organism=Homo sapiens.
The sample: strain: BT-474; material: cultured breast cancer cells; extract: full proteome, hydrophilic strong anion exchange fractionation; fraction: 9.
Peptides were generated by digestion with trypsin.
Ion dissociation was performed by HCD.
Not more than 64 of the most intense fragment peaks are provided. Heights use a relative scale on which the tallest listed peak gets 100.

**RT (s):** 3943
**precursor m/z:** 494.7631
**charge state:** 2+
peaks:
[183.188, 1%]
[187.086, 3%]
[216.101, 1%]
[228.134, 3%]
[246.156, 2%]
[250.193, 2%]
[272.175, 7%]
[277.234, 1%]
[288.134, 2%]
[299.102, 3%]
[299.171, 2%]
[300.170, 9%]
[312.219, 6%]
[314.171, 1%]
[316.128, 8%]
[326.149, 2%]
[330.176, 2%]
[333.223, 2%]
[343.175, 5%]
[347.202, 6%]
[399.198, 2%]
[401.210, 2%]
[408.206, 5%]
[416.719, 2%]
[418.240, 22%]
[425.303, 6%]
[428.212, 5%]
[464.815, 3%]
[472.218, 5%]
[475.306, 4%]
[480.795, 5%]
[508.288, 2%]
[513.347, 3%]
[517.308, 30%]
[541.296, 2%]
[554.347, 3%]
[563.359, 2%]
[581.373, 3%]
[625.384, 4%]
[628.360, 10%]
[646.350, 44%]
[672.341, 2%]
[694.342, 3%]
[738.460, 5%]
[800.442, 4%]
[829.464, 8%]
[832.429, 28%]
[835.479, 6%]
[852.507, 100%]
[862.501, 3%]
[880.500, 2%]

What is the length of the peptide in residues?
It has 8 residues.

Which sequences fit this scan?
(carb)-LWEVATAR
ID confidence: 99%

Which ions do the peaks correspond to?
- 246.156: y2
- 347.202: y3
- 418.240: y4
- 517.308: y5
- 646.350: y6
- 832.429: y7
- 416.719: y7 2+
- 343.175: b2
- 472.218: b3
- 330.176: y3-NH3
- 401.210: y4-NH3
- 408.206: y7-NH3 2+

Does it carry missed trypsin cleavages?
No.

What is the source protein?
Ribosome biogenesis protein BOP1 (BOP1, Q14137), residues 439 to 446.